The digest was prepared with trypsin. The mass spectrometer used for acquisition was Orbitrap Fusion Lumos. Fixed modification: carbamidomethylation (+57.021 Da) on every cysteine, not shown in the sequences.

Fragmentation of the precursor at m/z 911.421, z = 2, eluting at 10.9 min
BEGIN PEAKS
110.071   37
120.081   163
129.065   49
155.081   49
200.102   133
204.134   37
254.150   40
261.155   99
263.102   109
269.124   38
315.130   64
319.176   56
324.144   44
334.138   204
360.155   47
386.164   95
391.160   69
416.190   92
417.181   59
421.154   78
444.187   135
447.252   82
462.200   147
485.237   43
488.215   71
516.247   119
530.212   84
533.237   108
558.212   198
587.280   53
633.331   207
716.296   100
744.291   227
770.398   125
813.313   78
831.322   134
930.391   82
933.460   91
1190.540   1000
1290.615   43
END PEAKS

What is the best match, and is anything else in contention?
AGAFDAVPCYHWSVGGK
Probability correct: 0.99

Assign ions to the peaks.
y10 1190.540, internal PCYHW 744.291, y6 633.331, internal AFD 334.138, internal PCYH 558.212, imm(F) 120.081, b5 462.200, b5-H2O 444.187, internal PCYHWS 831.322, b3 200.102, y7 770.398, internal FD 263.102, b6 533.237, y3 261.155, y8 933.460, y5 447.252, internal PCY 421.154, internal GAFD 391.160, b2 129.065, internal HW 324.144, imm(H) 110.071, y2 204.134

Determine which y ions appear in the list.
y2, y3, y5, y6, y7, y8 and y10.

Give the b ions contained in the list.
b2, b3, b5 and b6.

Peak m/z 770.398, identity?
Ion y7 is the peak at m/z 770.398: the last 7 residues (HWSVGGK), charge 1+.